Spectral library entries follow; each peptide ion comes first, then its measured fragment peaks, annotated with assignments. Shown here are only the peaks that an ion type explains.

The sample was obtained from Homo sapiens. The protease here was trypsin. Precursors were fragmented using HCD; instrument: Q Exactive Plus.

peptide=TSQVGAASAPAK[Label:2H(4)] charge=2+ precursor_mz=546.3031
903.532; 9.08% <y10>
886.495; 8.36% <y10-NH3>
775.461; 39.60% <y9>
676.393; 100.00% <y8>
658.392; 2.23% <y8-H2O>
619.376; 9.78% <y7>
548.333; 21.19% <y6>
477.299; 15.67% <y5>
443.260; 20.06% <y10-H2O++>
416.213; 4.14% <b4>
390.267; 12.15% <y4>
388.219; 4.14% <a4>
319.228; 78.42% <y3>
317.146; 20.58% <b3>
315.169; 3.44% <internal SQV>
301.217; 5.23% <y3-H2O>
299.173; 2.61% <internal VGAA>
299.135; 21.45% <b3-H2O>
256.131; 2.90% <internal SAP>
240.134; 2.86% <internal APA>
228.135; 6.04% <internal QV>
222.175; 5.65% <y2>
216.098; 15.58% <internal SQ>
200.139; 10.04% <internal QV-CO>
200.104; 3.33% <internal GAA>
198.088; 3.05% <internal SQ-H2O>
189.087; 14.78% <b2>
188.104; 3.54% <internal SQ-CO>
171.076; 9.16% <b2-H2O>
169.097; 4.53% <internal AP>
161.092; 20.17% <a2>
157.097; 2.67% <internal VG>
151.138; 8.37% <y1>
143.082; 8.65% <internal AA>
133.127; 5.32% <y1-H2O>
129.066; 6.22% <internal GA>
Est. probability: 0.99